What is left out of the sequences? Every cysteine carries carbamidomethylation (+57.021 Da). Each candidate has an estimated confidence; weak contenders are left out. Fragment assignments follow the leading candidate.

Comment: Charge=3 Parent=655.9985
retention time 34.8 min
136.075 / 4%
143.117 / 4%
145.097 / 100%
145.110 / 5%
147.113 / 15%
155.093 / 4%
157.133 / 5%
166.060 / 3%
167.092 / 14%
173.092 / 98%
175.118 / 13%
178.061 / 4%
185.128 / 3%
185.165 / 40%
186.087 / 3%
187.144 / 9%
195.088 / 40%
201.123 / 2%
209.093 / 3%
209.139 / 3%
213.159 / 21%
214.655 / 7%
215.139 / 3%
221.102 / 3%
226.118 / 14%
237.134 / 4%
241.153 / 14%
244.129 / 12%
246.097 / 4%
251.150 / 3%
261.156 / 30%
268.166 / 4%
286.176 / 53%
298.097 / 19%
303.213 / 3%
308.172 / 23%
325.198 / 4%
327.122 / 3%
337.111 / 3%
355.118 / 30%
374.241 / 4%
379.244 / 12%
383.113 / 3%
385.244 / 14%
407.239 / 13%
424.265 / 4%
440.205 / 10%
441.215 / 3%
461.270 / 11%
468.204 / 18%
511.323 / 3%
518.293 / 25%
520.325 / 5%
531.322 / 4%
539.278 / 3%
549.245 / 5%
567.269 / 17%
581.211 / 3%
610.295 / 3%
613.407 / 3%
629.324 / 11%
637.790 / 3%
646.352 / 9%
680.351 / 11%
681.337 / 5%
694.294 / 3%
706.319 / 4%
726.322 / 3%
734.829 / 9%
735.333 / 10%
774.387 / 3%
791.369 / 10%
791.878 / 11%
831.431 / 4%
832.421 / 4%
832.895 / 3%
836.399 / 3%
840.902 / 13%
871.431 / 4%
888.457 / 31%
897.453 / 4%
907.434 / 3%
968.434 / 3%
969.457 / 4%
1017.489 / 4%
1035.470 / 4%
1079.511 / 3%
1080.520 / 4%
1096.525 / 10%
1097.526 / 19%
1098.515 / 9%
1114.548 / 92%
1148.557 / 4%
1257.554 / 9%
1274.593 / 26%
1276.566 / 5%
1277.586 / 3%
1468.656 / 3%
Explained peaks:
ion	m/z
a2	145.097
b2	173.092
y11	1114.548
b3	286.176
int GH	195.088
int IV-CO	185.165
y9	888.457
y2	261.156
int GHC	355.118
y12	1274.593
y5	518.293
int IGH	308.172
int IV	213.159
y11-NH3	1097.526
int HC	298.097
int IGHC	468.204
y1	147.113
b4	385.244
int GH-CO	167.092
int VIGH	407.239
y16(2+)	840.902
y2-NH3	244.129
y6-NH3	629.324
y4	461.270
y14(2+) 13C	735.333
y11-H2O	1096.525
y15(2+)	791.369
y6	646.352
y12-NH3	1257.554
y14(2+)	734.829
int AI-CO	157.133
y3	374.241
y17(2+)	897.453
b3-H2O	268.166
y9-NH3	871.431
y13(2+)	706.319
y10	1017.489
y8	831.431
y14	1468.656
y12(2+)	637.790
y14-NH3(2+)	726.322
int GQ	186.087
int AI	185.128
int SL	201.123
Putative peptide: TAIVIGHCPEGGQQGSLNK, 99%
Modified residues: only the fixed ones | Formula: C82H136N26O28S | Calculated monoisotopic mass: 1964.9738 Da | Error: -0.1 ppm | Share of listed intensity explained: 76% | Bond coverage: 16 of 18 | Organism: Dreissena polymorpha | Precursor neutral mass: 1964.974 Da | Order not shown by the fragments: T1-A2, G12-Q13

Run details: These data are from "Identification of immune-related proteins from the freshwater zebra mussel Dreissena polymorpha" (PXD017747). Material from Dreissena polymorpha was analysed. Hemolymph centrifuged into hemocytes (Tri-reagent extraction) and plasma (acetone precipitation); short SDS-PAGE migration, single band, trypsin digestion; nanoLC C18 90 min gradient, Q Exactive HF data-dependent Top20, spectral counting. The digesting enzyme was trypsin. Instrument of acquisition: Q Exactive HF.